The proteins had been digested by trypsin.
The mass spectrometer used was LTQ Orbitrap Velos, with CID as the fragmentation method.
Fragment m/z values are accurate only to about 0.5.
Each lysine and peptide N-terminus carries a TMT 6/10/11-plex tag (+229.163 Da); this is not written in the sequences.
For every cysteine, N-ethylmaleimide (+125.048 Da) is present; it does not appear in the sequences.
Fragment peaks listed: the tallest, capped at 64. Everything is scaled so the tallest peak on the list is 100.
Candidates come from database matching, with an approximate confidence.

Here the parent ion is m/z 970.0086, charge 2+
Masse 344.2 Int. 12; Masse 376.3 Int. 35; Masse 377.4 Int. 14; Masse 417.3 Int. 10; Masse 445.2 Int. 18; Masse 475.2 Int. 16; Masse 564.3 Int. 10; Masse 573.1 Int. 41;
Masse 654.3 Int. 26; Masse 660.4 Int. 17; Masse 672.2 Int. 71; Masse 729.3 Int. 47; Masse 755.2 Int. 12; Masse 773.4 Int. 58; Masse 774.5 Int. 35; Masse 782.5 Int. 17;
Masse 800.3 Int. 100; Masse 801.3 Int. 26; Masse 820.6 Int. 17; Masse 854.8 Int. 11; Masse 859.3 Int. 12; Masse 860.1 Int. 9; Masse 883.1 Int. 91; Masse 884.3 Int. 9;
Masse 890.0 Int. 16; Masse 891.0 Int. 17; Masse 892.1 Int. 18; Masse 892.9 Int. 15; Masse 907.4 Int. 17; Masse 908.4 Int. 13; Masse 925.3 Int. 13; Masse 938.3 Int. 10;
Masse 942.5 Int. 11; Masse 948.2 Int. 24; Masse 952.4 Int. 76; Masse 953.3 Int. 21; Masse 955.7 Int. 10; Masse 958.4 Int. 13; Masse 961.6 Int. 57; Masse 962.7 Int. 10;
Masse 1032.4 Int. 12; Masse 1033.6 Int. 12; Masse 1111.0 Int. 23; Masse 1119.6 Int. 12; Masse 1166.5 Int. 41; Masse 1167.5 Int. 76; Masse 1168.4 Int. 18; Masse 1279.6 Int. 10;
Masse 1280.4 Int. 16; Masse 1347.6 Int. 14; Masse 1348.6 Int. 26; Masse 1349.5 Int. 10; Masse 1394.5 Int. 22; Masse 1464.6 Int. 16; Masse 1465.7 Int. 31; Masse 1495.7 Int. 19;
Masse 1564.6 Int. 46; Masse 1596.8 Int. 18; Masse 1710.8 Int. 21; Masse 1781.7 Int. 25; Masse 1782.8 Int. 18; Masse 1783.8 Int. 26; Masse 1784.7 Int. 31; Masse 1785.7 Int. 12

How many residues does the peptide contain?
13 residues.

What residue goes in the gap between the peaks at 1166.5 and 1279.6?
It works out to 113.1, which fits leucine or isoleucine (L/I) (residue mass 113.1).

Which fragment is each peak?
773.4 y_5 | 1166.5 b_8 | 376.3 y_1 | 774.5 y_5 isotope | 445.2 b_2 | 660.4 y_4 | 907.4 b_5 | 475.2 y_2 | 1464.6 b_11 | 1347.6 y_10 | 1119.6 y_9 | 1032.4 y_8 | 344.2 b_1 | 417.3 a_2 | 1279.6 b_9 | 564.3 a_3

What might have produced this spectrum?
  NTFCSGSDLNAVK	very strong

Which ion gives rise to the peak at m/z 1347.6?
m/z 1347.6 is due to y_10, that is, the last 10 residues (CSGSDLNAVK), charge 1+.

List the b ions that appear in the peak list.
b1, b2, b5, b8, b9 and b11.